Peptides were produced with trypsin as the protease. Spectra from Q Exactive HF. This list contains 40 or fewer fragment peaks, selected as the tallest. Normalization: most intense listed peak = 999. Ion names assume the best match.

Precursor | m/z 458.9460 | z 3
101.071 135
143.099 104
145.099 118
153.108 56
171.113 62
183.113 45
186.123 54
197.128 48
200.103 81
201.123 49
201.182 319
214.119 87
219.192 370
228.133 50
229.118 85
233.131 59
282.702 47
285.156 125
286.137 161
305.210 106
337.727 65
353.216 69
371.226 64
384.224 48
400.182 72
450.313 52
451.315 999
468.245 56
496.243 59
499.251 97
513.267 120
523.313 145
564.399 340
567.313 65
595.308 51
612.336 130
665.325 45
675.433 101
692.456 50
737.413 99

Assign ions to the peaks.
451.315 is y1, 564.399 is y2, 286.137 is b3, 101.071 is immonium Q, 612.336 is b6, 285.156 is internal-GLN, 513.267 is b5, 305.210 is cleaved tag, 675.433 is y3-17, 214.119 is internal-NV, 229.118 is b2, 200.103 is internal-AQ, 400.182 is internal-DGLN, 171.113 is internal-GL, 496.243 is b5-17, 186.123 is internal-NV-28, 595.308 is b6-17, 692.456 is y3, 228.133 is internal-LN, 201.123 is a2, 384.224 is internal-GLNV, 282.702 is y2^2

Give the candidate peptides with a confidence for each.
1. LDGLNVAQIK[+304.2054] (99%)

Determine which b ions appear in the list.
b2, b3, b5 and b6.